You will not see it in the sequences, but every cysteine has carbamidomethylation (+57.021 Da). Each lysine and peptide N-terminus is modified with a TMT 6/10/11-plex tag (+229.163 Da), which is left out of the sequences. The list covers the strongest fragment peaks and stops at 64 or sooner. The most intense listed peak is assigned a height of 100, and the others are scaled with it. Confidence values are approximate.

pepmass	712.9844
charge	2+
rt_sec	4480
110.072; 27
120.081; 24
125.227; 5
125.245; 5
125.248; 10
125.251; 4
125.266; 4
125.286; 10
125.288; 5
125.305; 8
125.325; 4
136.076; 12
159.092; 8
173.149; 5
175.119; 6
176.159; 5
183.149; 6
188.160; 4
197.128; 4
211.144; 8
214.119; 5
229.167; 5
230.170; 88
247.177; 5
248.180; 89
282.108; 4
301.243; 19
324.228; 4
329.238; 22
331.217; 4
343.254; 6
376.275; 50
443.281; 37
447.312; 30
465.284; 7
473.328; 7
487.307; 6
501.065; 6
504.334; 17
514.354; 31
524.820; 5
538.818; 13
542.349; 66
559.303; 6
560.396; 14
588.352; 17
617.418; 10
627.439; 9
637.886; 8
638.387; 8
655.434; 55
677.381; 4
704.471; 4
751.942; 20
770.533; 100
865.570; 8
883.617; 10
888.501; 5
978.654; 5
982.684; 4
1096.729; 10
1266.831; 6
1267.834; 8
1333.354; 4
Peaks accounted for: 376.275: y1 | 447.312: y2 | 560.396: y3 | 770.533: y5 | 883.617: y6 | 982.684: y7 | 1096.729: y8 | 329.238: b1 | 443.281: b2 | 542.349: b3 | 655.434: b4 | 865.570: b6 | 978.654: b7 | 301.243: a1 | 514.354: a3 | 627.439: a4 | 704.471: prec-NH3++ | 183.149: internal IP-CO | 211.144: internal IP | 214.119: internal NV | 324.228: internal IPL | 230.170: tag ion
Call: VNVIPLIAK
ID confidence: 0.99
Other possibilities: none close
Mods: only the fixed ones; Precursor error: +0.7 ppm; Bonds covered: 7 of 8; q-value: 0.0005; Observed mass: 1423.954 Da

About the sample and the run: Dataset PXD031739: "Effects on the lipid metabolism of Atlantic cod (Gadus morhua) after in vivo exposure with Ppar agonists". The biological material was derived from Gadus morhua. Sample conditions: material: liver. The sample was digested using trypsin. Spectra were recorded on Q Exactive using HCD fragmentation.